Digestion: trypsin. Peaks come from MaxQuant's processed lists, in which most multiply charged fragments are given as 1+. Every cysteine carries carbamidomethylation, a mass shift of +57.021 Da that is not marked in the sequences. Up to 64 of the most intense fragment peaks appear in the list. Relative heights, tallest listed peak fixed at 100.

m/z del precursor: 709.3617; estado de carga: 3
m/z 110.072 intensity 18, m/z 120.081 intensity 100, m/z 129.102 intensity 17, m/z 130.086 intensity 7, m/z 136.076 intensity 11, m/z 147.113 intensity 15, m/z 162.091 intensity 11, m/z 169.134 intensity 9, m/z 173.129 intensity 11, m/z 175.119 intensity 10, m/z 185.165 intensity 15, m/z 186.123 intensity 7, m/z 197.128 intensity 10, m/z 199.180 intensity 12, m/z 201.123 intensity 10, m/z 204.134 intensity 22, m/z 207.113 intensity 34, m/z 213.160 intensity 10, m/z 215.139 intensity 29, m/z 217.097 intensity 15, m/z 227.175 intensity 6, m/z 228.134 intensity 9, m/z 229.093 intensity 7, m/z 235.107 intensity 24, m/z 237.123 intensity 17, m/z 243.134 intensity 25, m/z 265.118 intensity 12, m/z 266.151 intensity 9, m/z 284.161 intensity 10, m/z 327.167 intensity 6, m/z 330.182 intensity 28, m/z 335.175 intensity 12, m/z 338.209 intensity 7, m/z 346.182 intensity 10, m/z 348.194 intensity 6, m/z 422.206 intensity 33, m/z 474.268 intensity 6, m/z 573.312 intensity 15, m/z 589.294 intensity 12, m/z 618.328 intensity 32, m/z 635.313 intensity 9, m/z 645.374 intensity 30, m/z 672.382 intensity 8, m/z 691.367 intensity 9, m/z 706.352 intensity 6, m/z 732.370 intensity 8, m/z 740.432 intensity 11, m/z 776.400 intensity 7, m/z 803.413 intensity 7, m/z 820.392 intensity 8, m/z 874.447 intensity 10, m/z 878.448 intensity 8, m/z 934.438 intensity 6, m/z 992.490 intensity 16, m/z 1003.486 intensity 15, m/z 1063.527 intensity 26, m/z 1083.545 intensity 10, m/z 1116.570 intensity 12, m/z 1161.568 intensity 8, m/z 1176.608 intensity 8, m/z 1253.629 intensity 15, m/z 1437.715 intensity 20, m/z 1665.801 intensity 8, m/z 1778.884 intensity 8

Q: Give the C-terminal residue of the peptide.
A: Lysine (K)

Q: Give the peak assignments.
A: imm(H) = 110.072 | imm(F) = 120.081 | y1-18 = 129.102 | y1-17 = 130.086 | y1 = 147.113 | int. PV-28 = 169.134 | int. SL-28 = 173.129 | y2-18 = 186.123 | int. PV = 197.128 | int. LL-28 = 199.180 | int. SL = 201.123 | y2 = 204.134 | a2 = 207.113 | int. LE-28 = 215.139 | b2-18 = 217.097 | int. LL = 227.175 | int. LN = 228.134 | int. NN = 229.093 | b2 = 235.107 | int. LE = 243.134 | int. PVS-18 = 266.151 | int. PVS = 284.161 | b3-18 = 330.182 | y3 = 335.175 | b3 = 348.194 | y4 = 422.206 | y6 = 618.328 | int. PSHLEA = 635.313 | y7 = 732.370 | y8 = 803.413 | y9 = 874.447 | b9-18 = 992.490 | y10 = 1003.486 | precursor(2+) = 1063.527 | y11 = 1116.570 | y12 = 1253.629 | y14 = 1437.715 | y16 = 1665.801 | y17 = 1778.884

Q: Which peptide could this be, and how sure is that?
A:
1. FSLLNNPSHLEAANPVSMGK	confident, 99%

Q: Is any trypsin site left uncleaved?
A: Missed cleavages: none.

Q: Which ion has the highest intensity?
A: m/z 120.081 represents imm(F), namely the immonium ion of phenylalanine.

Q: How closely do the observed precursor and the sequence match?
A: That is an error of +0.3 ppm, since the calculated m/z is 709.3615.

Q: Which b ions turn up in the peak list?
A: b2 and b3.